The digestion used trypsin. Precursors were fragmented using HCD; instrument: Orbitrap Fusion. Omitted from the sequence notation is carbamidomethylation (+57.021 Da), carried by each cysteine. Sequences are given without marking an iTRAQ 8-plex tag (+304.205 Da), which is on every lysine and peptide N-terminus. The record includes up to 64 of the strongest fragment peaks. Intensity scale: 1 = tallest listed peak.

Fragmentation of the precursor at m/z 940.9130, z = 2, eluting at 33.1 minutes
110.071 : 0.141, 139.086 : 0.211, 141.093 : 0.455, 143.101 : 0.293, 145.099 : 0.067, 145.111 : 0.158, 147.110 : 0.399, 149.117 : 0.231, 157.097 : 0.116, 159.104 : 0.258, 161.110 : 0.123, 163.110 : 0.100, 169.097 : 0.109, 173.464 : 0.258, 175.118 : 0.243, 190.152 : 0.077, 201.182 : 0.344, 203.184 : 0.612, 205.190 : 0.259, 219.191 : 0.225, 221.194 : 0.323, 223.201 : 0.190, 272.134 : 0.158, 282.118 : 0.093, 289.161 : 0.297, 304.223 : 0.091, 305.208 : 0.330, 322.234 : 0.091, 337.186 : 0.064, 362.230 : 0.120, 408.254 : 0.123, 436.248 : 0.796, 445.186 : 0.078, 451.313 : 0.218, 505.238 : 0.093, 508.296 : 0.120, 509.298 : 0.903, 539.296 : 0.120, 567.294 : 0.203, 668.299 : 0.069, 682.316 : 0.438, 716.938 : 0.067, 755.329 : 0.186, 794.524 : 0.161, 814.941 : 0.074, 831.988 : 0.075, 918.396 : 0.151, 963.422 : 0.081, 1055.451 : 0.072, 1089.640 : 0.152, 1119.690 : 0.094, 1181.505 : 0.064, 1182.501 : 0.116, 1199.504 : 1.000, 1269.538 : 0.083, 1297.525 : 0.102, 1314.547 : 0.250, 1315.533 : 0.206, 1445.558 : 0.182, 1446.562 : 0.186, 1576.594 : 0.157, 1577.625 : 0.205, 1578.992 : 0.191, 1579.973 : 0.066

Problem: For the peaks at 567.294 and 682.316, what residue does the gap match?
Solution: Difference 115.022, in line with asparagine (N) with deamidation (residue mass 115.027).

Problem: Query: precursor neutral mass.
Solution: It is 1879.811 Da, since (m/z − 1.00728) × 2 gives that value.

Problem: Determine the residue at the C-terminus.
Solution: R, that is, arginine.

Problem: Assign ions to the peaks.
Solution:
1199.504 y10
436.248 b1
682.316 b3
289.161 y2
1314.547 y11
175.118 y1
567.294 b2
755.329 y6
1446.562 y12 M+1
1445.558 y12
272.134 y2-NH3
918.396 y7
110.071 imm. H
408.254 a1
539.296 a2
1182.501 y10-NH3
1297.525 y11-NH3
505.238 y4
282.118 internal GSH
963.422 b6
1055.451 y8
668.299 y5
1181.505 y10-H2O

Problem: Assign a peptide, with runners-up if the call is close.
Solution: MMN[+0.9840]GSHYSYSENR (prob. 99%)

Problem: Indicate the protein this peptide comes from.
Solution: Parkinson disease protein 7 homolog (PARK7, Q0R678), residues 133 to 145.